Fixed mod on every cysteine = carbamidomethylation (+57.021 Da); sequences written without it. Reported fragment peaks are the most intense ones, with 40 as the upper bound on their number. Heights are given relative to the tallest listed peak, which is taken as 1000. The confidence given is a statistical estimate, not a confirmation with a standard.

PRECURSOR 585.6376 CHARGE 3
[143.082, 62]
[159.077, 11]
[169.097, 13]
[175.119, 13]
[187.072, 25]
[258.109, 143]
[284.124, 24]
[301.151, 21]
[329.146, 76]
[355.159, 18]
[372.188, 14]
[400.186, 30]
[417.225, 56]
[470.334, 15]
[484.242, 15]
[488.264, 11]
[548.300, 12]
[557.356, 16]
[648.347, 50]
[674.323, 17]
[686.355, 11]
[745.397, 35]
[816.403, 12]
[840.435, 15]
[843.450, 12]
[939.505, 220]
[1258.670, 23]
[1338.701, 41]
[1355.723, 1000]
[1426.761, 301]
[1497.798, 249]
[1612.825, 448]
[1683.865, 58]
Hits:
#1 AADAAPYRPPPPFAASR | 99%
Formula: C80H119N23O22 | Matched intensity: 96% | Bond coverage: 10 of 16 | Precursor neutral mass: 1753.891 Da | Order taken from the database: Y7-R8, P12-S16
Ions assigned: y12 = 1355.723, y15 = 1612.825, y13 = 1426.761, y14 = 1497.798, y9 = 939.505, b3 = 258.109, b4 = 329.146, b2 = 143.082, y16 = 1683.865, internal PYR = 417.225, y6 = 648.347, y12-NH3 = 1338.701, y7 = 745.397, b5 = 400.186, internal AD = 187.072, y11 = 1258.670, a4 = 301.151, internal DAAP = 355.159, a5 = 372.188, internal AP = 169.097, y1 = 175.119, b8 = 816.403, internal AS = 159.077, internal APYR = 488.264

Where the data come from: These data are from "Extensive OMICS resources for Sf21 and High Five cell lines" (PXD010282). The study covers Spodoptera frugiperda and Trichoplusia ni. Recorded for this sample: strain: High Five; material: cells; extract: tryptic peptides, high pH reversed-phase prefractionated; method: MaxQuant Andromeda peak list, HCD FTMS. Enzymatic digestion was performed using trypsin. The peak lists were processed by MaxQuant, which moves fragments of known charge to their 1+ m/z.